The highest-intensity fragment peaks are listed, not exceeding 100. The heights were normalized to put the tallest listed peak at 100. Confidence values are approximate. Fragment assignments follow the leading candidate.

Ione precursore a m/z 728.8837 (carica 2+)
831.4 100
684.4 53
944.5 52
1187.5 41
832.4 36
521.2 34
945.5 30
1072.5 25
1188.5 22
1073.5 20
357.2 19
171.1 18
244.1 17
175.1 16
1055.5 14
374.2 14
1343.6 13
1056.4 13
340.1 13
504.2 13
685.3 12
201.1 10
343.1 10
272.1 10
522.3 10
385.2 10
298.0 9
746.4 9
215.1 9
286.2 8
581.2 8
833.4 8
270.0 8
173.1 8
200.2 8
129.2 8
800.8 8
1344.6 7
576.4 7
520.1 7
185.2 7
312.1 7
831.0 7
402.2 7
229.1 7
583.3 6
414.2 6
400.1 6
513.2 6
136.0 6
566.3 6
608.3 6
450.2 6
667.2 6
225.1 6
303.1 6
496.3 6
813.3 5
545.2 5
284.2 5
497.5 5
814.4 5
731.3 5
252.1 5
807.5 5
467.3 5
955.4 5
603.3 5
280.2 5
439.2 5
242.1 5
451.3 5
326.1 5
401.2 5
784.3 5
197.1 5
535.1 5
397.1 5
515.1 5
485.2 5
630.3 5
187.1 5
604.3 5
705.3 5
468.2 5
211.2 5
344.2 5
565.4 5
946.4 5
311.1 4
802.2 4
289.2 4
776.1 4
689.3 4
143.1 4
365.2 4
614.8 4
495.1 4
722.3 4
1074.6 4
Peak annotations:
| m/z | ion |
|---|---|
| 175.1 | y1 +R |
| 303.1 | y2 +Q |
| 374.2 | y3 +A |
| 521.2 | y4 +F |
| 684.4 | y5 +Y |
| 831.4 | y6 +F |
| 944.5 | y7 +L |
| 1072.5 | y8 +Q |
| 1187.5 | y9 +D |
| 1343.6 | y11 +GV |
| 171.1 | b2 +IG |
| 385.2 | b4 +VD |
| 513.2 | b5 +Q |
| 286.2 | y2-NH3 |
| 504.2 | y4-NH3 |
| 667.2 | y5-NH3 |
| 1055.5 | y8-NH3 |
| 252.1 | b3-H2O |
| 495.1 | b5-H2O |
| 496.3 | b5-NH3 |
| 608.3 | b6-H2O |
| 143.1 | a2 |
| 242.1 | a3 |
| 485.2 | a5 |
| 357.2 | a4 or y3-NH3 |
| 136.0 | Imm-Y |
| 522.3 | y4 isotope |
| 685.3 | y5 isotope |
| 832.4 | y6 isotope |
| 945.5 | y7 isotope |
| 1073.5 | y8 isotope |
| 1188.5 | y9 isotope |
| 1344.6 | y11 isotope |
Peptide call: IGVDQLFYFAQR 0.99
Mods: none | Elemental formula: C69H101N17O18 | Calculated mass: 1455.7510 Da | Explained intensity: 59% | Cleavages seen: 11 of 11 | Source protein: Iron-regulated ABC transporter membrane component SufB (Tery_4355, Q10WM7) | Position in protein: 423-434

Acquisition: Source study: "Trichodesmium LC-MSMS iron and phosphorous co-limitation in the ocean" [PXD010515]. The origin of the sample is Trichodesmium erythraeum IMS101. enzyme=trypsin. Instrument for these spectra: Orbitrap Fusion. Expect fragment mass errors of up to 0.5 m/z.